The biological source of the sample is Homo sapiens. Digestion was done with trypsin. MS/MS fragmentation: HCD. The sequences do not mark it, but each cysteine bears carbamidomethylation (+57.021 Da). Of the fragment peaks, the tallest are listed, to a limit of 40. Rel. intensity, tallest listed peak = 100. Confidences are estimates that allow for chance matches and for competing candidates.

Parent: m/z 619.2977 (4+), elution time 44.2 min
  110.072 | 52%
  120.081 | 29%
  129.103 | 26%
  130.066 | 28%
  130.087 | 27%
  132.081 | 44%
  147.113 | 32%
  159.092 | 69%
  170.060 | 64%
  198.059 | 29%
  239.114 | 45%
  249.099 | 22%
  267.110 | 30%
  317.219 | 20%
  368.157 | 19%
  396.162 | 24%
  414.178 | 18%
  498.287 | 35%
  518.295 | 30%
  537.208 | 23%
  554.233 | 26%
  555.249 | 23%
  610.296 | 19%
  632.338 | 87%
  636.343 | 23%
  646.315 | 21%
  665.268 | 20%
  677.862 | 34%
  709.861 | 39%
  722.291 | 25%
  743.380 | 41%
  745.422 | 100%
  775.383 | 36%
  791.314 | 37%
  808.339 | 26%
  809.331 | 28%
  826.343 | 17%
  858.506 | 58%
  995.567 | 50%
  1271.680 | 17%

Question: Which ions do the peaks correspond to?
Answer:
ion	m/z
y1 +K	147.113
y3 +GI	317.219
y5 +SN	518.295
y6 +N	632.338
y7 +I	745.422
y8 +L	858.506
y9 +H	995.567
y9^2	498.287
y11 +FE	1271.680
y11^2	636.343
y12^2 +M(+15.99)	709.861
y13^2 +M	775.383
b4	554.233
b7 +QGS	826.343
y1-H2O	129.103
y1-NH3	130.087
y12-CH4SO^2	677.862
y13-CH4SO^2	743.380
b5-NH3	665.268
b6-NH3	722.291
b7-H2O	808.339
b7-NH3	809.331
int. TH	239.114
int. HE-H2O	249.099
int. HE	267.110
int. THE	368.157
int. FEH	414.178
imm H	110.072
imm F	120.081
imm W	159.092

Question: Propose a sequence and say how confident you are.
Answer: {"WTHEQGSVMM(+15.99)FEHLINSNGIK": "95%"}

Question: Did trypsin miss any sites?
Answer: None.

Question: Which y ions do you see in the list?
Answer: y1, y3, y5, y6, y7, y8, y9, y11, y12 and y13.

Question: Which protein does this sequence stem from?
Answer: Deoxynucleoside triphosphate triphosphohydrolase SAMHD1 (SAMHD1, Q9Y3Z3), residues 231 to 251.